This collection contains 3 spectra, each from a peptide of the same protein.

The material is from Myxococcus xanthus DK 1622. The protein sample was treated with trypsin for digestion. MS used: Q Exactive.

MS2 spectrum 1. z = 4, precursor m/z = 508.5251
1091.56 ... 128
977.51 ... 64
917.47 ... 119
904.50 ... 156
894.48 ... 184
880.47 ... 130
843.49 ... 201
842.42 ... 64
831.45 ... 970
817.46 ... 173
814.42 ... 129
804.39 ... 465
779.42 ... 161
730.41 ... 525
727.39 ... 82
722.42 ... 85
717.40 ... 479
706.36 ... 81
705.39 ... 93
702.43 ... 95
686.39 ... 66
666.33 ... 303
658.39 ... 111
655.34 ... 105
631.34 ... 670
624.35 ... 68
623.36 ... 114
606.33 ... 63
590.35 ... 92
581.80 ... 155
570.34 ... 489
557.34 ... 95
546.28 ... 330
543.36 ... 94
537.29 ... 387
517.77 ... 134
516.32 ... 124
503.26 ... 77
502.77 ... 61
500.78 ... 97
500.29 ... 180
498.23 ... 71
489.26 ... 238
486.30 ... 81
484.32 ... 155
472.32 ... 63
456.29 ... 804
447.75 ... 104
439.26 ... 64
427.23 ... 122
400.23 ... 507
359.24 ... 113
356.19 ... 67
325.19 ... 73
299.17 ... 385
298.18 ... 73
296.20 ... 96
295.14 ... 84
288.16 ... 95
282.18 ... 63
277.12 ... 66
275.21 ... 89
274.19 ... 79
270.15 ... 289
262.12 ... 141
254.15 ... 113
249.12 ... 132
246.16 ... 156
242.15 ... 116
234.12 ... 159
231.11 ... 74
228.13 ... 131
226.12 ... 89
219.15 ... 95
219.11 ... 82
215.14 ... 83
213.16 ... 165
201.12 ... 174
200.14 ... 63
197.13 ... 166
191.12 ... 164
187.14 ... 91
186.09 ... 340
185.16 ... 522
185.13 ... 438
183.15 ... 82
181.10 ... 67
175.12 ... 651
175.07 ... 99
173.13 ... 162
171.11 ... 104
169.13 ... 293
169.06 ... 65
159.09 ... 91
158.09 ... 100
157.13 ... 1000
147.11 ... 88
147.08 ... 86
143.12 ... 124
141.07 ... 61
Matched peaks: {"y1 +R": 175.12, "y3 +PQ": 400.23, "y4 +H": 537.29, "y5 +E": 666.33, "y6 +L": 779.42, "y7 +T": 880.47, "y8 +P": 977.51, "y8²⁺": 489.26, "y9²⁺ +G": 517.77, "y10 +G": 1091.56, "y10²⁺": 546.28, "y11²⁺ +A": 581.80, "y12²⁺ +F": 655.34, "b2 +AN": 186.09, "b3 +L": 299.17, "b4 +Q": 427.23, "b7 +PVV": 722.42, "b2-NH3": 169.06, "b6-NH3": 606.33, "b7-NH3": 705.39, "a2": 158.09, "internal-PVV": 296.20, "internal-QPV": 325.19, "internal-NLQ": 356.19}
ID: ANLQPVVFAGGPTLEHPQR (secure, 99%)

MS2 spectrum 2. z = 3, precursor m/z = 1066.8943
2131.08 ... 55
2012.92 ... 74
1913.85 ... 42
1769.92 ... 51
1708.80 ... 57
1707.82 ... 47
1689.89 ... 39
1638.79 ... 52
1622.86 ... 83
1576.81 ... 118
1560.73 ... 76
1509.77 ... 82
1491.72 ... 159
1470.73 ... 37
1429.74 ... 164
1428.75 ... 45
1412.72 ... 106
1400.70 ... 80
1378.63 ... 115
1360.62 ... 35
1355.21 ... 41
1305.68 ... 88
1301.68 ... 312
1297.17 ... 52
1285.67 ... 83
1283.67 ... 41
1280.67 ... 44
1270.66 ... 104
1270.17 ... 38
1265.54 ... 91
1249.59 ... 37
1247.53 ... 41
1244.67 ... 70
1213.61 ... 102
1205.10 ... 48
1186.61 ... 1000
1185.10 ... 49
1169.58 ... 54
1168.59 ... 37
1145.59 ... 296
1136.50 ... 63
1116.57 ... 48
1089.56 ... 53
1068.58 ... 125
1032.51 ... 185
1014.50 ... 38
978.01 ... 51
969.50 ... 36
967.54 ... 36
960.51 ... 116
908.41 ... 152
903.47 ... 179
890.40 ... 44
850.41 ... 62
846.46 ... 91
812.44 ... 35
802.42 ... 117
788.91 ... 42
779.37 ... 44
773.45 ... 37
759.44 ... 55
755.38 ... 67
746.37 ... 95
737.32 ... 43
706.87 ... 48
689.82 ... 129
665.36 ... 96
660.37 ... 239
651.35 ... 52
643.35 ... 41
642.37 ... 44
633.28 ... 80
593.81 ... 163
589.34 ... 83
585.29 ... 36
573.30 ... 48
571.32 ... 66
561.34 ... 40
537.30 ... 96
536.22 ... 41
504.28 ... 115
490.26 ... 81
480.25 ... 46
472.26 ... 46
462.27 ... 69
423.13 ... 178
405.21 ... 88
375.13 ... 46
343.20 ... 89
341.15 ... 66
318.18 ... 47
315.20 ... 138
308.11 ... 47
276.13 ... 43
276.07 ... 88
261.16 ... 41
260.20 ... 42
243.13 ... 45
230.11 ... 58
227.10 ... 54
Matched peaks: {"y2 +LK": 260.20, "y5 +GGY": 537.30, "y6 +Q": 665.36, "y7 +H": 802.42, "y8 +T": 903.47, "y9 +E": 1032.51, "y10 +L": 1145.59, "y10²⁺": 573.30, "y11 +V": 1244.67, "y12 +G": 1301.68, "y12²⁺": 651.35, "y13 +Q": 1429.74, "y14 +F": 1576.81, "y14²⁺": 788.91, "y15 +L": 1689.89, "y17²⁺ +TE": 960.51, "y19 +PN": 2131.08, "y20²⁺ +T": 1116.57, "y21²⁺ +H": 1185.10, "y22²⁺ +G": 1213.61, "y24²⁺ +AI": 1305.68, "y25²⁺ +V": 1355.21, "y26²⁺ +F": 1428.75, "b3 +ATG": 230.11, "b4 +L": 343.20, "b5 +F": 490.26, "b6 +V": 589.34, "b7 +A": 660.37, "b8 +I": 773.45, "b10 +GH": 967.54, "b11 +T": 1068.58, "b15": 1509.77, "b15²⁺": 755.38, "b16 +L": 1622.86, "b17 +F": 1769.92, "b19²⁺ +QG": 978.01, "y4-H2O": 462.27, "y9-H2O": 1014.50, "y12-H2O": 1283.67, "y13-NH3": 1412.72, "y13-NH3²⁺": 706.87, "y22-NH3²⁺": 1205.10, "y24-NH3²⁺": 1297.17, "b5-H2O": 472.26, "b6-H2O": 571.32, "b7-H2O": 642.37, "b19-NH3²⁺": 969.50, "a4": 315.20, "a6": 561.34, "internal-EL": 243.13, "internal-LF": 261.16, "internal-FQ": 276.13, "internal-GLF": 318.18}
ID: ATGLFVAIGHTPNTELFQGVLETHQGGYLK (secure, 99%)

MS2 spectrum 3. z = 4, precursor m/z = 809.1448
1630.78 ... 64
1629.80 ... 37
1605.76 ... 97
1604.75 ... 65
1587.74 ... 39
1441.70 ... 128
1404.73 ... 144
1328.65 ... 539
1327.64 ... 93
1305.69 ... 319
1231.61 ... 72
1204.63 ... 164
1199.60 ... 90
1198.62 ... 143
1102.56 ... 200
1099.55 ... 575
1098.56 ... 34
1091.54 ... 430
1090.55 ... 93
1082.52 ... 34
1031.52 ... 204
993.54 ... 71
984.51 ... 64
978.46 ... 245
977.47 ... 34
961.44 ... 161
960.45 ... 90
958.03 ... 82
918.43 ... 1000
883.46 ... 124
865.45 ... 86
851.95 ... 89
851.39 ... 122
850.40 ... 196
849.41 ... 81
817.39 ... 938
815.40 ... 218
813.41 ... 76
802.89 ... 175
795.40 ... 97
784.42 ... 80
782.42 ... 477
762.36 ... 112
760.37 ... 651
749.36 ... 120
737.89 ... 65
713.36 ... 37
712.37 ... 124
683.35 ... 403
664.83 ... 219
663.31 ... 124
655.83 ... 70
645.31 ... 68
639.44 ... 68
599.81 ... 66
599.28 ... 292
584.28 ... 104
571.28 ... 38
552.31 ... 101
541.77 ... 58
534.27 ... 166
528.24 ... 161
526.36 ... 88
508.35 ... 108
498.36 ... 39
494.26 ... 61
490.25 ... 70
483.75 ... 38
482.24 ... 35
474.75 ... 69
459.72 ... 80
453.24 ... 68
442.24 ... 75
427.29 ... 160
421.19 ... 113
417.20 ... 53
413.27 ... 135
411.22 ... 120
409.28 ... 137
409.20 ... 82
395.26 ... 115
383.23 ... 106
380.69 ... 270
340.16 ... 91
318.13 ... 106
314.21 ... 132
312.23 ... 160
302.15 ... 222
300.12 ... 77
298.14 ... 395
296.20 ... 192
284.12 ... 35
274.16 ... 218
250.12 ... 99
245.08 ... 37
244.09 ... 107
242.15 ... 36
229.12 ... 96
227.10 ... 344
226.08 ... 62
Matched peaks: {"y3 +MDR": 421.19, "y4 +L": 534.27, "y5 +E": 663.31, "y6 +P": 760.37, "y6²⁺": 380.69, "y7 +G": 817.39, "y7²⁺": 409.20, "y8 +T": 918.43, "y8²⁺": 459.72, "y9 +I": 1031.52, "y10 +A": 1102.56, "y11 +E": 1231.61, "y12 +P": 1328.65, "y12²⁺": 664.83, "y15 +PGF": 1629.80, "y15²⁺": 815.40, "b6": 552.31, "b7 +M": 683.35, "b8 +V": 782.42, "b9 +T": 883.46, "b10 +T": 984.51, "b11 +D": 1099.55, "b12 +V": 1198.62, "b14 +EN": 1441.70, "b15 +Y": 1604.75, "y12-H2O²⁺": 655.83, "b9-H2O": 865.45, "b11-NH3": 1082.52, "b15-NH3": 1587.74, "internal-EN-H2O": 226.08, "internal-PE": 227.10, "internal-VE": 229.12, "internal-QL": 242.15, "internal-EN": 244.09, "internal-GPE": 284.12, "internal-PEA": 298.14, "internal-TTD-H2O": 300.12, "internal-PGF": 302.15, "internal-TTD": 318.13, "internal-PGGQ": 340.16, "internal-PEAI": 411.22, "internal-VTTD": 417.20, "internal-PGGQL": 453.24, "internal-PGFPE": 528.24, "internal-PGGQLM": 584.28, "internal-PGFPEA": 599.28, "b15 M+1": 1605.76}
ID: VPGGQLMVTTDVENYPGFPEAITGPELMDR (probable, 90%); else PVGGQLMVTTDVENYPGFPEAITGPELMDR (outside chance, 10%)
Apparently also in the isolation window: VLVTLLQTMQDLDK/2 at m/z 808.95, with b3 312.23, b4 413.27, y4 490.25, b5 526.36, b6 639.44, y7 850.40, y8 978.46, y9 1091.54, y10 1204.63

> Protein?
Thioredoxin reductase (trxB, Q1DAY1).

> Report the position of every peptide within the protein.
ANLQPVVFAGGPTLEHPQR (28-46), VPGGQLMVTTDVENYPGFPEAITGPELMDR (47-76), ATGLFVAIGHTPNTELFQGVLETHQGGYLK (241-270).

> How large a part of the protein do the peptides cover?
79 of its 320 residues (25%).